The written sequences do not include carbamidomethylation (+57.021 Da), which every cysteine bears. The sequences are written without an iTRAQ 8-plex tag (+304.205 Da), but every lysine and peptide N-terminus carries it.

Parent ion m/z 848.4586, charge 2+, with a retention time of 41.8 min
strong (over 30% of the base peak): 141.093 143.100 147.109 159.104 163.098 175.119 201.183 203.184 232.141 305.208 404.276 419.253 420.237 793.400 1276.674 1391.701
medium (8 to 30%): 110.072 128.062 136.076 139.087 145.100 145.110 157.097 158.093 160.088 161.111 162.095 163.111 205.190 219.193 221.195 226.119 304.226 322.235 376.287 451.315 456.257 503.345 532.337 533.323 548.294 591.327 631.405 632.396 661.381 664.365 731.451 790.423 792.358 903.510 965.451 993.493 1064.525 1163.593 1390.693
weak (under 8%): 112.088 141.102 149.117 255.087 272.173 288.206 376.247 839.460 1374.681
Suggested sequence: N(+0.98)LVVGDETTSSLR
ID confidence: 0.99
Modifications: deamidation on N1 | Precursor error: +1.9 ppm | Share of listed intensity explained: 31% | Bonds covered: 8 of 12 | From protein: Collagen alpha-1(XIV) chain (COL14A1, Q05707) | Position in protein: 740-752 | Protein's organism: Homo sapiens
Ions assigned: immonium R-NH3 (112.088) | y1-NH3 (158.093) | y1 (175.119) | y2 (288.206) | b1 (420.237) | b2 (533.323) | b3 (632.396) | y6 (664.365) | b4 (731.451) | y7 (793.400) | precursor-H2O++ (839.460) | b6 (903.510) | y9 (965.451) | y10 (1064.525) | y11 (1163.593) | y12 (1276.674) | b11-H2O (1390.693) | b11-NH3 (1391.701)

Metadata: Source species: Homo sapiens. Experimental condition: material: uterosacral ligament connective tissue. Enzymatic digestion was performed using trypsin. Instrument used: Q Exactive.